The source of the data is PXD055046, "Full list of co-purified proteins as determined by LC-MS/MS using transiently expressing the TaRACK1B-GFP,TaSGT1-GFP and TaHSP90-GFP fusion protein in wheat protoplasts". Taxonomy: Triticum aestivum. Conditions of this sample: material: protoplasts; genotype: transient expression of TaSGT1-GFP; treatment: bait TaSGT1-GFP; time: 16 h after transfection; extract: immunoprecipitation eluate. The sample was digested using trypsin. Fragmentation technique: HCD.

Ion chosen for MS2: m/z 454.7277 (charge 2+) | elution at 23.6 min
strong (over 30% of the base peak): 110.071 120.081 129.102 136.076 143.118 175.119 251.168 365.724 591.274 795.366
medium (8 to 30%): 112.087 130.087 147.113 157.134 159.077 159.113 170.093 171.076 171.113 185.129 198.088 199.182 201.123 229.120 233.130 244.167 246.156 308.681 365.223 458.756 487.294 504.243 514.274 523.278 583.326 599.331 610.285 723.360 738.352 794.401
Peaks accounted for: 175.119 y(1)+ | 246.156 y(2)+ | 504.243 y(4)+ | 591.274 y(5)+ | 738.352 y(6)+ | 795.366 y(7)+ | 171.113 b(2)+ | 143.118 a(2)+ | 112.087 imm R-NH3 | 120.081 imm F
Sequence: LGFSEEAR
Certainty: 0.99
Modified residues: none
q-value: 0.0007
Neutral mass: 907.441 Da